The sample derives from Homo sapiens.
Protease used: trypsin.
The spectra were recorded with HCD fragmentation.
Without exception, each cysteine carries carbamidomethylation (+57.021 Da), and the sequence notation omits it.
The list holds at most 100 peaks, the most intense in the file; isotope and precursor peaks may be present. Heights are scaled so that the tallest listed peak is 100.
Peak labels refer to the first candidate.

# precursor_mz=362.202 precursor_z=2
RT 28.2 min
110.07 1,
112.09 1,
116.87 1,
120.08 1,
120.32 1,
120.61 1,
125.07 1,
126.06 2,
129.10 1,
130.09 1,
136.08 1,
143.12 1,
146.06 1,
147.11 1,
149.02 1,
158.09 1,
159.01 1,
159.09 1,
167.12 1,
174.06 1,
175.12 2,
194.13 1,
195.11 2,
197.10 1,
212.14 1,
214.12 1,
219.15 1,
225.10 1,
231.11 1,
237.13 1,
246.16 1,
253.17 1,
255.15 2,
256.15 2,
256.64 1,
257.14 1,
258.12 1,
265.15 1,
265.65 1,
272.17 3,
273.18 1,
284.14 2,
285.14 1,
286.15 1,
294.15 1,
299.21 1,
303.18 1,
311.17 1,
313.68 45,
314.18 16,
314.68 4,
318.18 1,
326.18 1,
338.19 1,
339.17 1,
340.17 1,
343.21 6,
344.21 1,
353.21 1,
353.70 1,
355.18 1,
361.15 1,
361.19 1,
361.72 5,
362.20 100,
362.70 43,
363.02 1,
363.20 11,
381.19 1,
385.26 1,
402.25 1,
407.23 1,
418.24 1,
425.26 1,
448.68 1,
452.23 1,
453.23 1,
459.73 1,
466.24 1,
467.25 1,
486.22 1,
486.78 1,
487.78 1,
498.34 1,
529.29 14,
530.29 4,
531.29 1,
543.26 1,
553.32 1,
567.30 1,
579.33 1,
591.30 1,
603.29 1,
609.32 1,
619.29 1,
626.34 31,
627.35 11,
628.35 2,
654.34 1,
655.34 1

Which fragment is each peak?
112.09 -> imm R-NH3; 158.09 -> y1-NH3; 159.09 -> imm W; 167.12 -> a2; 175.12 -> y1; 195.11 -> b2; 255.15 -> y2-NH3; 256.15 -> int(PW-CO); 256.64 -> y4-NH3(2+); 257.14 -> y4-NH3(2+) 13C; 258.12 -> int(WA); 265.15 -> y4(2+); 265.65 -> y4(2+) 13C; 272.17 -> y2; 273.18 -> y2 13C; 284.14 -> int(PW); 285.14 -> int(PW) 13C; 313.68 -> y5(2+); 314.18 -> y5(2+) 13C; 314.68 -> y5(2+) 13C2; 326.18 -> y3-NH3; 343.21 -> y3; 344.21 -> y3 13C; 355.18 -> int(PWA); 362.20 -> parent(2+); 362.70 -> parent(2+) 13C; 363.20 -> parent(2+) 13C2; 381.19 -> b3; 452.23 -> b4; 453.23 -> b4 13C; 529.29 -> y4; 530.29 -> y4 13C; 531.29 -> y4 13C2; 609.32 -> y5-NH3; 626.34 -> y5; 627.35 -> y5 13C; 628.35 -> y5 13C2

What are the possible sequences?
PPWAPR [98%]

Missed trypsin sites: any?
None present.